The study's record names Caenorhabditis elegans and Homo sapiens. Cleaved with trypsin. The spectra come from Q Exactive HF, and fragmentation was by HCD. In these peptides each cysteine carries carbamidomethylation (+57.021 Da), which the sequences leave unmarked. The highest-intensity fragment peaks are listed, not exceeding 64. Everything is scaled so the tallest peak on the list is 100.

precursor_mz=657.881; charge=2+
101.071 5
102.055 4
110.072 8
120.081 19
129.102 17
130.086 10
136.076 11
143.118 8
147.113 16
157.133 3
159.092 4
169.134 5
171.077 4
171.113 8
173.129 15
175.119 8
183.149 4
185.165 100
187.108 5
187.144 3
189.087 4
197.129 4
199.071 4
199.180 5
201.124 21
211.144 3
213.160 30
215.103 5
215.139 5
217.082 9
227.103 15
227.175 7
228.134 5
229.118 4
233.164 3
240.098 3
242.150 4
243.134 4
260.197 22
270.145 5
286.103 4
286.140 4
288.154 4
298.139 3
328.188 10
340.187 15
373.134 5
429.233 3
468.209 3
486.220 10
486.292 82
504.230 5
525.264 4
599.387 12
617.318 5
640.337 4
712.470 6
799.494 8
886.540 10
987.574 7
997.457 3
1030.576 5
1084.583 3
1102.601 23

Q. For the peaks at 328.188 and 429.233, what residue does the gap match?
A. It works out to 101.045, which fits threonine (T) (residue mass 101.048).

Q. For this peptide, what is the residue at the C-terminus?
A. K (lysine).

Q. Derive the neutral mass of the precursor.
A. From (m/z − 1.00728) × 2 we get 1313.747 Da.

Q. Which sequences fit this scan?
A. LVDTSSLLPELK
Posterior probability: 99%

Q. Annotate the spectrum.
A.
185.165 → a(2)
486.292 → y(4)
213.160 → b(2)
1102.601 → y(10)
260.197 → y(2)
201.124 → internal SL
129.102 → y(1)-H2O
147.113 → y(1)
173.129 → internal SL-CO
227.103 → internal PE
340.187 → internal LPE
328.188 → b(3)
130.086 → y(1)-NH3
217.082 → internal DT
799.494 → y(7)
227.175 → internal LL
987.574 → y(9)
712.470 → y(6)
199.180 → internal LL-CO
215.139 → internal EL-CO
187.108 → internal VD-CO
270.145 → internal SSL-H2O
215.103 → internal VD
243.134 → internal EL
183.149 → internal LP-CO
171.077 → internal TS-H2O
199.071 → internal DT-H2O
102.055 → immonium E
189.087 → internal TS
288.154 → internal SSL
211.144 → internal LP
1084.583 → y(10)-H2O
429.233 → b(4)

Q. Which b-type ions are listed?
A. b2, b3 and b4.

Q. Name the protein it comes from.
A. tRNA (cytosine(34)-C(5))-methyltransferase (nsun-2, Q9BL15, Caenorhabditis elegans), residues 334 to 345.

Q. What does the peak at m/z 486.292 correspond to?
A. m/z 486.292 is identified as y(4), representing the last 4 residues (PELK), charge 1+.